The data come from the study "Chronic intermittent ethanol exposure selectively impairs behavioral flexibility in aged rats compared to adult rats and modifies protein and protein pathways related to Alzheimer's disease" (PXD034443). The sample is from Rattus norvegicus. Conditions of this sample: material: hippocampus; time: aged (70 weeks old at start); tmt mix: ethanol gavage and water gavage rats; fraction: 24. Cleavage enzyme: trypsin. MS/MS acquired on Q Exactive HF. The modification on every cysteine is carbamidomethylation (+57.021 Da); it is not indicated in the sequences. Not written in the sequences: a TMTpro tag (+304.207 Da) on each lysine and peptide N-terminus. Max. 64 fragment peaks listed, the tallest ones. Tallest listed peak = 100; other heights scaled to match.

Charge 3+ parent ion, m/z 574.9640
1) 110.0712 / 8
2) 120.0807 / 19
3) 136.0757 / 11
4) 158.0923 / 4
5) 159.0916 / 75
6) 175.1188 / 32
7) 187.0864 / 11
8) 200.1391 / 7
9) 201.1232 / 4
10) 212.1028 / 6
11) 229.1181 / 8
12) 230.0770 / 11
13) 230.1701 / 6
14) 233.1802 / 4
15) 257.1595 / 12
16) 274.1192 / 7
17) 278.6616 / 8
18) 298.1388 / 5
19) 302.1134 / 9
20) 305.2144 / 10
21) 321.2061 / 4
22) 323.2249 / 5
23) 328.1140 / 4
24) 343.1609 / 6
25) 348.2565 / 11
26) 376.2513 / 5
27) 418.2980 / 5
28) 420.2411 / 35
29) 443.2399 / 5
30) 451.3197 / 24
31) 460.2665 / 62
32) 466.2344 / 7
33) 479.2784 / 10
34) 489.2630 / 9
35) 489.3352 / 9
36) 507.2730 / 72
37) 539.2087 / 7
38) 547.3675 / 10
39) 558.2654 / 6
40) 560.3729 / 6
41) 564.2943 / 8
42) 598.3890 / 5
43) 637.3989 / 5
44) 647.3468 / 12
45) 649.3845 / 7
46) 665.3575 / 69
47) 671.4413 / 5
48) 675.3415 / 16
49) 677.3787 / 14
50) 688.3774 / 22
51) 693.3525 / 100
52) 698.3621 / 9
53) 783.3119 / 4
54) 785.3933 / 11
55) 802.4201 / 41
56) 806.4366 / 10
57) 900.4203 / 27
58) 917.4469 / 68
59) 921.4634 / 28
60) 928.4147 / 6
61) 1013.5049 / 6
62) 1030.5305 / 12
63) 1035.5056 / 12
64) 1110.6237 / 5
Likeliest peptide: DSWLDNIDWVR
Probability: 99%
Alternative assignments: none found
Modifications: only the fixed ones | Formula: C72[13C]7H116N18[15N]2O23 | Calculated mass: 1721.8698 Da | Precursor mass error: +0.2 ppm | Backbone bonds with an ion: 8 of 10 | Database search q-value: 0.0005 | Neutral mass: 1721.870 Da | Residues the ladder does not order: I7-D8, W9-V10
Fragment annotation: 158.0923 y1-NH3, 159.0916 imm. W, 175.1188 y1, 201.1232 int(LD-CO), 229.1181 int(LD), 230.0770 int(DN), 257.1595 y2-NH3, 274.1192 int(SW), 302.1134 int(DW), 305.2144 cleaved tag, 343.1609 int(LDN), 420.2411 b1, 443.2399 y3-NH3, 460.2665 y3, 479.2784 a2, 489.2630 b2-H2O, 507.2730 b2, 558.2654 y4-NH3, 665.3575 a3, 675.3415 b3-H2O, 688.3774 y5, 693.3525 b3, 785.3933 y6-NH3, 802.4201 y6, 806.4366 b4, 900.4203 y7-NH3, 917.4469 y7, 921.4634 b5, 1013.5049 y8-NH3, 1030.5305 y8, 1035.5056 b6